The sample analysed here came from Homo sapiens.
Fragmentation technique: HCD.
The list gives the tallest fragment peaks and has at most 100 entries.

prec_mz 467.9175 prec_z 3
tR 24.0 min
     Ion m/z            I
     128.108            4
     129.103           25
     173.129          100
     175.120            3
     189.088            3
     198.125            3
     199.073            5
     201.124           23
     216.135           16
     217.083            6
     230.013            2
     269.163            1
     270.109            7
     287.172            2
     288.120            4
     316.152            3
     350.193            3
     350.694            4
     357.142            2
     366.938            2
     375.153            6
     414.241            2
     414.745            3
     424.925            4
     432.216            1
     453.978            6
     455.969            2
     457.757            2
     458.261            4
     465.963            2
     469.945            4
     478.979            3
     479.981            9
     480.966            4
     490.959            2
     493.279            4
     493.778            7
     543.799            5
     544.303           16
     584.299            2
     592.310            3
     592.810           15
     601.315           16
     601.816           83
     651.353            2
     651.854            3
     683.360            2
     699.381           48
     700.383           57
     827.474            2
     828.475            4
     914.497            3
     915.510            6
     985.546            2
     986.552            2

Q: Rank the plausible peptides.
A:
  TVDTASKPGLQER	0.99

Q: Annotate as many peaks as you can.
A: a2 173.13; y1 175.12; internal DT-CO 189.09; internal SK-H2O 198.13; internal DT-H2O 199.07; b2 201.12; internal SK 216.14; internal DT 217.08; internal ASK-H2O 269.16; internal DTA-H2O 270.11; internal ASK 287.17; internal DTA 288.12; b3 316.15; y6++ 350.19; internal DTAS 375.15; y7++ 414.24; y3 432.22; y8++ 457.76; y9++ 493.28; y10++ 543.80; y11-H2O++ 592.31; y11++ 601.32; y6 699.38; y7 827.47; y9 985.55

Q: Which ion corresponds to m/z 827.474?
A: mz=827.474; ion=y7; description=the last 7 residues (KPGLQER), charge 1+

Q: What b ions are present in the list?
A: b2 and b3.